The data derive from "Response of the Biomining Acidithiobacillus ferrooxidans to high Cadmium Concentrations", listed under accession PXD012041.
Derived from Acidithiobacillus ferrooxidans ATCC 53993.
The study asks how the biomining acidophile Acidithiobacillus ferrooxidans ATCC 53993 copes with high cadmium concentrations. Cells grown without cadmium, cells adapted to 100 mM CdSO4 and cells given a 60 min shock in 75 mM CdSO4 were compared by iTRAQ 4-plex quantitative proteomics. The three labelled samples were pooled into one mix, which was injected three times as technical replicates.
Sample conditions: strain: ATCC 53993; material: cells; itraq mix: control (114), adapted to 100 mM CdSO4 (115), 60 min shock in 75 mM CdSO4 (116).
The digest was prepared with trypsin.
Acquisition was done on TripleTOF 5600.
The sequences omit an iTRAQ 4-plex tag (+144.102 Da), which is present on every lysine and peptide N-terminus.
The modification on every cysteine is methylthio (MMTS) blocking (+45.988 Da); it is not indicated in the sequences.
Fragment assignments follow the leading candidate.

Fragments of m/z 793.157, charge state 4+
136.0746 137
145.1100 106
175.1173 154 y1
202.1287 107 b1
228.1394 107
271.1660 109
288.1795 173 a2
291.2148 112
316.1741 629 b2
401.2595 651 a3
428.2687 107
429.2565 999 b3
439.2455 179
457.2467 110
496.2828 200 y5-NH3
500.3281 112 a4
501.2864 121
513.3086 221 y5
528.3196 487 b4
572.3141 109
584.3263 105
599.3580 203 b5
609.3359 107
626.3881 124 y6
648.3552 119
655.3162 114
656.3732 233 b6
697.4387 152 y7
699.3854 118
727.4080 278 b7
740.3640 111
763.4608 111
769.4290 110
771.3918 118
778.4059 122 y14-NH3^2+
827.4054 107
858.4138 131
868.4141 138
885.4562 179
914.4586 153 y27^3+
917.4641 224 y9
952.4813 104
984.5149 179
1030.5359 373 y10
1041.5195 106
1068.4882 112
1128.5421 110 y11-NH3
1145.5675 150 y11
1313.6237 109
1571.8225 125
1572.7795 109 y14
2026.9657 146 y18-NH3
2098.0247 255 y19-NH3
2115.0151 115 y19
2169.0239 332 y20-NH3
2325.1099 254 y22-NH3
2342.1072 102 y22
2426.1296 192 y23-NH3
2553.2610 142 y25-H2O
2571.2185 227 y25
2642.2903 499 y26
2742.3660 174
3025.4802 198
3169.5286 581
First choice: GNLVAGATGVAAEINDRDRDICAAIGPALR
Chance of being right: 99%
Mods: only the fixed ones
Elemental formula: C129[13C]3H225N42[15N]O43S2
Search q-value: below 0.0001
Organism: Acidithiobacillus ferrooxidans
Residues the ladder does not order: G9-A11, A12-D16, R17-R19, C22-A23, G26-L29